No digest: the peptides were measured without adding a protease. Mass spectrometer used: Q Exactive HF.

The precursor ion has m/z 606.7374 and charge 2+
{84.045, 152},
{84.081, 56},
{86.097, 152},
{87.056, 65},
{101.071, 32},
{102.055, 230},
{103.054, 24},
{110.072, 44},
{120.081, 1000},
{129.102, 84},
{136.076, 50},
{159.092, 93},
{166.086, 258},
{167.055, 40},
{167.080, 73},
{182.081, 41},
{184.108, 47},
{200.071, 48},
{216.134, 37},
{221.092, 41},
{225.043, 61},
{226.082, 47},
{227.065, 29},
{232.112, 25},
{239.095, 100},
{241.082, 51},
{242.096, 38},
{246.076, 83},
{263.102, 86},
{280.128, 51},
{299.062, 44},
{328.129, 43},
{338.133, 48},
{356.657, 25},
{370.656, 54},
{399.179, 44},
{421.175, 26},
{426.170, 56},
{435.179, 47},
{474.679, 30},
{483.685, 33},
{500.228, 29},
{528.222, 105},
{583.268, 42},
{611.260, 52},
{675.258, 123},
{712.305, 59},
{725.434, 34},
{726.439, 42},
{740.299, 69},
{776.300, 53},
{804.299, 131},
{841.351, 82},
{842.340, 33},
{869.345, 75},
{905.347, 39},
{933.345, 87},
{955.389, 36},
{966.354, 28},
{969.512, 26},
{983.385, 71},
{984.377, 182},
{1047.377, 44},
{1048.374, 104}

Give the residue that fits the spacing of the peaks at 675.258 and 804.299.
Difference 129.041, in line with glutamate (E) (residue mass 129.043).

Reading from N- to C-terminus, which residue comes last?
That is phenylalanine (F).

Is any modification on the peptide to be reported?
Yes, it carries cyclisation to pyroglutamate on the N-terminus and oxidation on M5.

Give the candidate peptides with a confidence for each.
[Gln->pyro-Glu]-QMREM[Oxidation]EENF
Match confidence: near certain

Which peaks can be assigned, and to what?
84.045 is a1, 87.056 is imm. N, 101.071 is imm. Q, 102.055 is imm. E, 120.081 is imm. F, 166.086 is y1, 263.102 is y2-NH3, 280.128 is y2, 338.133 is b5^2+, 399.179 is b3, 500.228 is a4, 528.222 is b4, 611.260 is b5-CH4SO, 675.258 is b5, 740.299 is b6-CH4SO, 776.300 is a6, 804.299 is b6, 869.345 is b7-CH4SO, 905.347 is a7, 933.345 is b7, 983.385 is b8-CH4SO, 1047.377 is b8

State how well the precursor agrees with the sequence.
The m/z should be 606.7366 in theory, so the error is +1.3 ppm.